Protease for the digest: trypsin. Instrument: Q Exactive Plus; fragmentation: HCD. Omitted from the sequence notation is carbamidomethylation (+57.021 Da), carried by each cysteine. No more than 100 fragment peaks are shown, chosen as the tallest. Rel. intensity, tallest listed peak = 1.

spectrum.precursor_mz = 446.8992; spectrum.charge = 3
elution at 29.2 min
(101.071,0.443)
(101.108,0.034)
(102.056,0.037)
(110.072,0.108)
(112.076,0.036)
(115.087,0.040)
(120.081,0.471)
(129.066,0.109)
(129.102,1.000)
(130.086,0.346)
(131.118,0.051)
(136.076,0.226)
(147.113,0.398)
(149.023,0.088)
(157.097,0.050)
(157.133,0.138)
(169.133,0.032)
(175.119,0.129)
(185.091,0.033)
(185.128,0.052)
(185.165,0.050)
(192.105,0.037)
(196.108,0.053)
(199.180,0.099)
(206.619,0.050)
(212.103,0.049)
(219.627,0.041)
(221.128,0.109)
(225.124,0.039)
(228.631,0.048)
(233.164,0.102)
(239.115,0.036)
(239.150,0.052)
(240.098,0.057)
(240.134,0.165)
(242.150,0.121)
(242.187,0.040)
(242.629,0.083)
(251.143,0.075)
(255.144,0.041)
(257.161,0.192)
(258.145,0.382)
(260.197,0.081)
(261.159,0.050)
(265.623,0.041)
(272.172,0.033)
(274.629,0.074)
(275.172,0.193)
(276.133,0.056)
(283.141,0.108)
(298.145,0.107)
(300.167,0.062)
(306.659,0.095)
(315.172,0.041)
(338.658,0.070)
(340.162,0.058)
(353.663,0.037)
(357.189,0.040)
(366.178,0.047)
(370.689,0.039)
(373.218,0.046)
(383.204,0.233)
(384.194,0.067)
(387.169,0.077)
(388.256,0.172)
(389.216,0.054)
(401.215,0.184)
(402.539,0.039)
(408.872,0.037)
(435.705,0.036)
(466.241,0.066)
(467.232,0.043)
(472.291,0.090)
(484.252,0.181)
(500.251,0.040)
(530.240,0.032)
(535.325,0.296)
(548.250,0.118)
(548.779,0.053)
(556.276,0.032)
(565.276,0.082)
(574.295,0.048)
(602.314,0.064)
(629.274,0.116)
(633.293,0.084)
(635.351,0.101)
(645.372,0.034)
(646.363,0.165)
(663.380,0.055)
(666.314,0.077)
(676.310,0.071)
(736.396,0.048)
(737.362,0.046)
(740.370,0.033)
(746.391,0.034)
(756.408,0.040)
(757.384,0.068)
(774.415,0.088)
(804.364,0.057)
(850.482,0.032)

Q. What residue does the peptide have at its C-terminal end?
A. That is lysine (K).

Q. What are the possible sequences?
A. KGNTM[+15.9949]QQFLQK, firm, 99%

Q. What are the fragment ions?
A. 147.113 is y1+, 275.172 is y2+, 388.256 is y3+, 535.325 is y4+, 663.380 is y5+, 300.167 is b3+, 401.215 is b4+, 548.250 is b5+, 274.629 is b5++, 676.310 is b6+, 338.658 is b6++, 804.364 is b7+, 129.102 is y1-H2O+, 130.086 is y1-NH3+, 257.161 is y2-H2O+, 258.145 is y2-NH3+, 774.415 is y6-NH3+, 283.141 is b3-NH3+, 383.204 is b4-H2O+, 192.105 is b4-H2O++, 484.252 is b5-CH4SO+, 530.240 is b5-H2O+, 265.623 is b5-H2O++, 740.370 is b7-CH4SO+, 101.108 is a1+, 272.172 is a3+, 373.218 is a4+, 389.216 is int(QFL), 101.071 is imm(Q), 120.081 is imm(F)